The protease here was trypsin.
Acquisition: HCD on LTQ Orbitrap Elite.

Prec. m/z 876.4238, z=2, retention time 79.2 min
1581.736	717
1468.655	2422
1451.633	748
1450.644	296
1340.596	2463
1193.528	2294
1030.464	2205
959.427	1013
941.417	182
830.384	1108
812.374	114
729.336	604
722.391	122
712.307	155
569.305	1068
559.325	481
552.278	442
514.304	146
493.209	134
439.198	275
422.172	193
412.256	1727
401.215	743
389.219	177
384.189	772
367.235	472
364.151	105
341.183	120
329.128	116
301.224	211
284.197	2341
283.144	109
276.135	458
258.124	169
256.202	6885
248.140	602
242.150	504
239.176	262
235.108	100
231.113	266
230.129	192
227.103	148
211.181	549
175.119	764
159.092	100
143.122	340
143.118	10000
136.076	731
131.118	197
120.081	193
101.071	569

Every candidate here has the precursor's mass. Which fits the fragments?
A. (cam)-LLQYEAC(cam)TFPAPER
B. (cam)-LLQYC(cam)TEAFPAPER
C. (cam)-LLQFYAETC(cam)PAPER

Option C: (cam)-LLQFYAETC(cam)PAPER. Matched b and y ions: 8 for A, 8 for B and 15 for C.

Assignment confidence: highly likely
Peak assignments: 101.071 [imm. Q] | 120.081 [imm. F] | 136.076 [imm. Y] | 143.118 [a1] | 175.119 [y1] | 227.103 [internal PE] | 235.108 [internal YA] | 242.150 [internal LQ] | 248.140 [internal QF-28] | 256.202 [a2] | 276.135 [internal QF] | 284.197 [b2] | 329.128 [internal C(cam)PA] | 364.151 [internal YAE] | 384.189 [y3-17] | 389.219 [internal LQF] | 401.215 [y3] | 412.256 [b3] | 439.198 [internal QFY] | 552.278 [y5-17] | 559.325 [b4] | 569.305 [y5] | 712.307 [y6-17] | 722.391 [b5] | 729.336 [y6] | 812.374 [y7-18] | 830.384 [y7] | 941.417 [y8-18] | 959.427 [y8] | 1030.464 [y9] | 1193.528 [y10] | 1340.596 [y11] | 1450.644 [y12-18] | 1451.633 [y12-17] | 1468.655 [y12] | 1581.736 [y13]